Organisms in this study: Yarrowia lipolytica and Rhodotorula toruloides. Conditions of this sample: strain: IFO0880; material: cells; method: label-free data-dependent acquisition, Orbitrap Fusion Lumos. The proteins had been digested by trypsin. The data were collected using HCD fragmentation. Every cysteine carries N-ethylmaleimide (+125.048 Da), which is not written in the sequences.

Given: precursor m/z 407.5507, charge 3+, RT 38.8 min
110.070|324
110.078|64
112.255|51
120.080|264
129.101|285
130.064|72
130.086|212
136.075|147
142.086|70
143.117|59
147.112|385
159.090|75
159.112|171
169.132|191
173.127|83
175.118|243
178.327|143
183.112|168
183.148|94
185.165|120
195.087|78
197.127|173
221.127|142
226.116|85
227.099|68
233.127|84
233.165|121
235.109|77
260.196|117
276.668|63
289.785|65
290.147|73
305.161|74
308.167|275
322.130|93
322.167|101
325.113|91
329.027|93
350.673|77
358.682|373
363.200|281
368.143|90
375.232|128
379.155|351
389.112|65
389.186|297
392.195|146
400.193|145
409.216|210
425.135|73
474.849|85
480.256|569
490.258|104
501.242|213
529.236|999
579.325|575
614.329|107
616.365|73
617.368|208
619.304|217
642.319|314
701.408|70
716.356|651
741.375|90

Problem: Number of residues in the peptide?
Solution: Its length is 10 residues.

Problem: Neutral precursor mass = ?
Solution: Multiplying (m/z − 1.00728) by 3 gives a neutral mass of 1219.630 Da.

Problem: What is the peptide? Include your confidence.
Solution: RENEIVASFR
Confidence: almost certain

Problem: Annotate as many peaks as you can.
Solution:
imm. F	120.080
y1	175.118
y2-17	305.161
y3-17	392.195
b3	400.193
y3	409.216
y4	480.256
a4	501.242
b4	529.236
y5	579.325
a5	614.329
b5	642.319